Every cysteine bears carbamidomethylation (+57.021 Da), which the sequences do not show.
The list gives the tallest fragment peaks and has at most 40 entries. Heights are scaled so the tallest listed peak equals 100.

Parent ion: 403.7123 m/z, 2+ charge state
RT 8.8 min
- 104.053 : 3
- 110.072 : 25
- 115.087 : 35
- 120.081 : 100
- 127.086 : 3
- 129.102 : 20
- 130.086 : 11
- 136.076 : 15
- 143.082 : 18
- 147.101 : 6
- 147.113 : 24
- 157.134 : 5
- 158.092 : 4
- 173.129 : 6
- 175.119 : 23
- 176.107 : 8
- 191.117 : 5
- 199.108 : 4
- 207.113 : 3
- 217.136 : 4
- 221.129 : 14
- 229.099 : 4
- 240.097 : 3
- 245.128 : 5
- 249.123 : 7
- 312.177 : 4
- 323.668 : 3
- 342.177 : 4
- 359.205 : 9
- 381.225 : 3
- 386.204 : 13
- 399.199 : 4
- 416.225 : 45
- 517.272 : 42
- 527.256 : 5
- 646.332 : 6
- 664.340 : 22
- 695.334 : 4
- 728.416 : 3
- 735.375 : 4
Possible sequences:
1. AAFTGPSR (prob. 99%)
Modifications: none
Molecular formula: C35H55N11O11
Calculated mass: 805.4083 Da
Source protein: Uncharacterized protein (CHLRE_09g409600v5, A0A2K3DFJ1)
Location: 226-233
Taxon: Chlamydomonas reinhardtii
Identified fragments:
m/z 175.12: y1
m/z 359.21: y3
m/z 416.23: y4
m/z 517.27: y5
m/z 664.34: y6
m/z 735.38: y7
m/z 143.08: b2
m/z 158.09: y1-NH3
m/z 342.18: y3-NH3
m/z 399.20: y4-NH3
m/z 646.33: y6-H2O
m/z 323.67: y6-H2O(2+)
m/z 527.26: b6-H2O
m/z 115.09: a2
m/z 221.13: int(FT-CO)
m/z 249.12: int(FT)
m/z 120.08: immonium F

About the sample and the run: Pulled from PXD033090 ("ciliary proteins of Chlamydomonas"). The sample was sourced from Chlamydomonas reinhardtii. The sample: strain: 21gr (CC-1690, mt+); genotype: wild type; material: cilia. Protease: trypsin. Fragmentation was carried out by HCD, with Q Exactive HF as the instrument.